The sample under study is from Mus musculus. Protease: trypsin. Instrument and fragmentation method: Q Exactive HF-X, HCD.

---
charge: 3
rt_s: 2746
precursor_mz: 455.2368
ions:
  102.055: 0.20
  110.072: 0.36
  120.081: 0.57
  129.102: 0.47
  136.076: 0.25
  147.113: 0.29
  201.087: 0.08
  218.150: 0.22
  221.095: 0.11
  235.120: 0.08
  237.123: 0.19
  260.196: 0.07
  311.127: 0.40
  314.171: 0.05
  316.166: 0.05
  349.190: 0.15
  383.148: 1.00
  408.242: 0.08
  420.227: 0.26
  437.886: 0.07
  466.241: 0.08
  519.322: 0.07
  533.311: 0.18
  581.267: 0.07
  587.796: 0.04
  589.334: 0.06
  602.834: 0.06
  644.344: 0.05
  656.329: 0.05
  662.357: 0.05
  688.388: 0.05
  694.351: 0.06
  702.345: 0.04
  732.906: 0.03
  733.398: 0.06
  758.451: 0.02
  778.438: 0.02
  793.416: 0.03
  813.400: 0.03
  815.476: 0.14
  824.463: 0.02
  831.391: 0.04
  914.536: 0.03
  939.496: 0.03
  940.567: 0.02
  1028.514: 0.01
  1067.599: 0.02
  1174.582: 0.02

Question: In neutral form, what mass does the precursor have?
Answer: It is 1362.689 Da, since (m/z − 1.00728) × 3 gives that value.

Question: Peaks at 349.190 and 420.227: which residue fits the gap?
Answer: Difference 71.037, in line with alanine (A) (residue mass 71.037).

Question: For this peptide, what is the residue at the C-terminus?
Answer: K = lysine.

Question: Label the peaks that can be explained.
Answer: 147.113 (y1), 218.150 (y2), 349.190 (y3), 420.227 (y4), 533.311 (y5), 662.357 (y6), 733.398 (y7), 702.345 (b6), 831.391 (b7), 129.102 (y1-H2O), 644.344 (y6-H2O), 314.171 (int. LEA), 316.166 (int. LAM), 102.055 (immonium E)

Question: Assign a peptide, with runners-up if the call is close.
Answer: MKELEAELAMAK
Conf.: very high
Other possibilities: none
Probably co-isolated: SQIHDIVLVGGSTRIPK (4+, m/z 455.76): 466.241 (b4), 581.267 (b5), 694.351 (b6), 758.451 (y7), 793.416 (b7), 815.476 (y8), 914.536 (y9)